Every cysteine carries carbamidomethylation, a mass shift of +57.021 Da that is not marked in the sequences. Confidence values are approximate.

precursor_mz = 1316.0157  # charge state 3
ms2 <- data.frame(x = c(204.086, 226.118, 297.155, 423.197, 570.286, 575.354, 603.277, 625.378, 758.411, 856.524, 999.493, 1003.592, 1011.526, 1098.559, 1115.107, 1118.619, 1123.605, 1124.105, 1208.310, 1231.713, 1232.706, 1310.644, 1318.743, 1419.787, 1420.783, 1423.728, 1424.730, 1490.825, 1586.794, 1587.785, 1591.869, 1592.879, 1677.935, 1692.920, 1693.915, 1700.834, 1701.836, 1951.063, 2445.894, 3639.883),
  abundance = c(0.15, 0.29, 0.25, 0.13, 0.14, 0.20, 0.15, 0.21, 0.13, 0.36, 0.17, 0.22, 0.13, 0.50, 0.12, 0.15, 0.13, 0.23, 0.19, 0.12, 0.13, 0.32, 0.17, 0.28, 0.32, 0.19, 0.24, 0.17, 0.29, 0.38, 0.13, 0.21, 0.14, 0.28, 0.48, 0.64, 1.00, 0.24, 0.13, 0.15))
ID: LRQNIGQNSSPDIYNPQAGSITTATSLDFPALW[+15.9949]LLK (prob. 40%)
Fragment annotation: y4 575.354, y7 856.524, y8 1003.592, y9 1118.619, y10 1231.713, y11 1318.743, y12 1419.787, y13 1490.825, y14 1591.869, y15 1692.920, y21²⁺ 1123.605, y26²⁺ 1424.730, b5 625.378, b9 1011.526, b10 1098.559, b12 1310.644, b13 1423.728, b14 1586.794, b15 1700.834, internal-PQ 226.118, internal-PQA 297.155, internal-PDIYN 603.277, y21²⁺+i 1124.105, y10+i 1232.706, y12+i 1420.783, b14+i 1587.785, y14+i 1592.879, y15+i 1693.915, b15+i 1701.836

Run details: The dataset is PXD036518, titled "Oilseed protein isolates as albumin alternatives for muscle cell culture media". Recorded for this sample: organism: Glycine max; material: soybean protein isolate; extract: alkaline extraction, acid precipitation, soluble at pH 7.2, ultrafiltration 3 kDa. Proteolysis: trypsin. MS instrument: Orbitrap Exploris 480 | fragmentation: HCD.